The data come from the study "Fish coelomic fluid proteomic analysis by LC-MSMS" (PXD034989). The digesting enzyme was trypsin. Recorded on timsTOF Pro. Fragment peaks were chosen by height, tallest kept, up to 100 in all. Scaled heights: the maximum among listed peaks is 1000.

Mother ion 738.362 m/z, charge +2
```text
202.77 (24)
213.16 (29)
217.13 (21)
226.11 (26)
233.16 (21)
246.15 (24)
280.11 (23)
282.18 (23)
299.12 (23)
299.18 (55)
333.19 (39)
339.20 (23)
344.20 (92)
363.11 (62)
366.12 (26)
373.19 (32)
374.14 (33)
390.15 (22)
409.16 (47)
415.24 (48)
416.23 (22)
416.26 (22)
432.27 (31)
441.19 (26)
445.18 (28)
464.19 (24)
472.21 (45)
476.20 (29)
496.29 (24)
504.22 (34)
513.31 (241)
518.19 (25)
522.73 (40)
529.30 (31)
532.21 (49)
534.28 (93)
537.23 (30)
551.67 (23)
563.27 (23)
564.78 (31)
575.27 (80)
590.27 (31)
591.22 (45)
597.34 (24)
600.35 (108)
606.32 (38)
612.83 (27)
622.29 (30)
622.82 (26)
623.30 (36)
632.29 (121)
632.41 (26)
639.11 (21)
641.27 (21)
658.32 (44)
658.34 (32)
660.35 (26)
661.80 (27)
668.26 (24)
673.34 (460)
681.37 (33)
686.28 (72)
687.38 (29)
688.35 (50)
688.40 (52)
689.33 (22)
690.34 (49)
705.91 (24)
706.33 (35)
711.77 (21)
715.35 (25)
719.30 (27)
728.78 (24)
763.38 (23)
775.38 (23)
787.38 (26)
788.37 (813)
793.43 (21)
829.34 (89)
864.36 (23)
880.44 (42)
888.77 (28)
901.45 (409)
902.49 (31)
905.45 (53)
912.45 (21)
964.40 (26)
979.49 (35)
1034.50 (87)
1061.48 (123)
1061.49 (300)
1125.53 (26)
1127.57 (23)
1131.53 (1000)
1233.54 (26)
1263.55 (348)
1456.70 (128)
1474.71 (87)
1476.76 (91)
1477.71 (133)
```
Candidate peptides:
- VLMAC(cam)LDC(cam)PQLR [0.99]
Modifications: carbamidomethylation on C5 and carbamidomethylation on C8
Matched intensity: 44%
Cleavages seen: 8 of 11
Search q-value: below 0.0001
Observed mass: 1474.709 Da
Residues whose order the peaks leave open: V1-L2, Q10-R12
Identified fragments:
213.16,b2
339.20,internal PQL
344.20,b3
363.11,internal MAC(cam)
415.24,b4
416.26,y3
476.20,internal LMAC(cam)
496.29,y4-NH3
513.31,y4
522.73,y8-NH3^2
575.27,b5
632.29,y10^2
660.35,a6
673.34,y5
688.35,b6
788.37,y6
901.45,y7
1061.49,y8
1263.55,y10